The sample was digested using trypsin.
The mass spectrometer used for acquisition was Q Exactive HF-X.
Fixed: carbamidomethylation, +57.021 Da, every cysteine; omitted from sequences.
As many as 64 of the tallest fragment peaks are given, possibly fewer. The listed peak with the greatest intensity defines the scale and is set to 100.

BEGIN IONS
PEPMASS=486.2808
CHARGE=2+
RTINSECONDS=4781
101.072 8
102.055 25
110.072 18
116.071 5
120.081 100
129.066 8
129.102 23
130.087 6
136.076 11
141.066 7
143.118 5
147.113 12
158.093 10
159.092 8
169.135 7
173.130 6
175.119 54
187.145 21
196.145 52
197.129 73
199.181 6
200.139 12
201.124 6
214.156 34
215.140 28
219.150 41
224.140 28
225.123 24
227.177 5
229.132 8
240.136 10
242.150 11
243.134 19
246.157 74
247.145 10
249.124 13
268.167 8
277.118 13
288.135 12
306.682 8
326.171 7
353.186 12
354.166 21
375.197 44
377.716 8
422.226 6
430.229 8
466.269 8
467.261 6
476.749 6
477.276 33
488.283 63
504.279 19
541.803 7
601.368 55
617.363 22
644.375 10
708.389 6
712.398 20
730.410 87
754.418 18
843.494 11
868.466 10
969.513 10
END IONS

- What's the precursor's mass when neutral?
  It is 970.547 Da, since (m/z − 1.00728) × 2 gives that value.

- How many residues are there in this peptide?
  The peptide has 8 residues.

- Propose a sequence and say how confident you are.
  QLELLEAR
Match confidence: firm, 99%

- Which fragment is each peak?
    101.072 a1
  102.055 E immonium
  158.093 y1-NH3
  175.119 y1
  199.181 LL-CO internal
  214.156 a2
  215.140 LE-CO internal
  224.140 b2-H2O
  225.123 b2-NH3
  227.177 LL internal
  229.132 y2-NH3
  242.150 b2
  243.134 LE internal
  246.157 y2
  353.186 b3-H2O
  354.166 b3-NH3
  375.197 y3
  466.269 b4-H2O
  477.276 precursor-H2O++
  488.283 y4
  601.368 y5
  708.389 b6-H2O
  712.398 y6-H2O
  730.410 y6
  843.494 y7

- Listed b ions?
  b2.

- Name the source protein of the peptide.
  ATPase V1 complex subunit H C-terminal domain-containing protein (DPMN_183171, A0A9D4I3D5, Dreissena polymorpha), residues 370 to 377; it is shared, with other genes numbering 10.

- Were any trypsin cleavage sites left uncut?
  No missed sites.